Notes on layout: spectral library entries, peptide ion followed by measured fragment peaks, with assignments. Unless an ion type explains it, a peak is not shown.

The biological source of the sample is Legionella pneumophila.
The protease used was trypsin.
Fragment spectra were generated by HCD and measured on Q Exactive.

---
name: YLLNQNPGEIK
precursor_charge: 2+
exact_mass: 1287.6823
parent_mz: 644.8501
productMz: [101.07, 129.10, 130.09, 136.08, 147.11, 199.18, 200.14, 227.18, 228.13, 243.11, 249.16, 260.20, 277.15, 284.12, 341.22, 356.19, 357.15, 390.24, 397.21, 398.17, 470.24, 525.30, 543.31, 657.36, 768.39, 785.42, 899.46, 995.51, 1012.54, 1125.62]
i: [5, 8, 7, 85, 14, 7, 4, 3, 10, 7, 100, 14, 64, 10, 3, 3, 3, 5, 8, 3, 4, 5, 54, 23, 8, 13, 44, 6, 51, 4]
ion: ["imm. Q", "y1-H2O", "y1-NH3", "imm. Y", "y1", "int LL-CO", "int LN-CO", "int LL", "int LN", "int NQ", "a2", "y2", "b2", "int PGE", "int LLN", "int LNQ", "int NQN", "b3", "int PGEI", "int NPGE", "int LNQN", "y5-H2O", "y5", "y6", "y7-NH3", "y7", "y8", "y9-NH3", "y9", "y10"]
Assignment confidence: firm, 99%

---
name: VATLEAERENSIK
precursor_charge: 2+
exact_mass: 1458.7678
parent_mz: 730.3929
productMz: [129.10, 130.09, 143.12, 147.11, 171.11, 173.09, 187.14, 215.14, 254.15, 260.20, 272.16, 347.23, 357.25, 367.23, 385.24, 415.22, 461.27, 496.28, 514.29, 591.79, 594.82, 600.80, 636.33, 645.34, 680.86, 721.39, 746.42, 870.47, 875.46, 929.48, 946.50, 999.51, 1057.53, 1058.51, 1075.54, 1113.56, 1172.59, 1182.58, 1188.62, 1200.59, 1285.68, 1289.67, 1313.67, 1360.71]
i: [48, 55, 36, 100, 62, 9, 19, 17, 32, 23, 56, 15, 10, 19, 9, 8, 18, 7, 8, 16, 15, 12, 8, 64, 32, 42, 20, 8, 18, 8, 55, 16, 9, 11, 68, 17, 13, 13, 30, 51, 25, 30, 53, 8]
ion: ["y1-H2O", "y1-NH3", "a2", "y1", "b2", "int AT", "int TL-CO", "int TL", "b3-H2O", "y2", "b3", "y3", "a4", "b4-H2O", "b4", "int ATLE", "y4", "b5-H2O", "b5", "b11-H2O++", "y10++", "b11++", "y11-H2O++", "y11++", "y12++", "p-H2O++", "y6", "b8", "y7", "y8-NH3", "y8", "b9", "y9-H2O", "y9-NH3", "y9", "b10", "a11", "b11-H2O", "y10", "b11", "a12", "y11", "b12", "y12"]
Assignment confidence: firm, 99%

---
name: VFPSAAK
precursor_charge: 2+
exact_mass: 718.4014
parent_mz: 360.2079
productMz: [120.08, 129.10, 130.09, 147.11, 157.10, 159.08, 167.08, 185.09, 200.14, 218.15, 219.15, 237.14, 238.12, 247.14, 256.13, 289.19, 310.67, 327.17, 358.21, 376.22, 455.26, 473.27, 602.33, 620.34]
i: [97, 9, 3, 10, 3, 2, 5, 5, 3, 9, 92, 21, 10, 13, 20, 11, 1, 19, 3, 19, 7, 100, 1, 8]
ion: ["imm. F", "y1-H2O", "y1-NH3", "y1", "int PS-CO", "int SA", "int PS-H2O", "int PS", "y2-H2O", "y2", "a2", "y5++", "int PSA-H2O", "b2", "int PSA", "y3", "y6++", "int PSAA", "y4-H2O", "y4", "y5-H2O", "y5", "y6-H2O", "y6"]
Assignment confidence: firm, 99%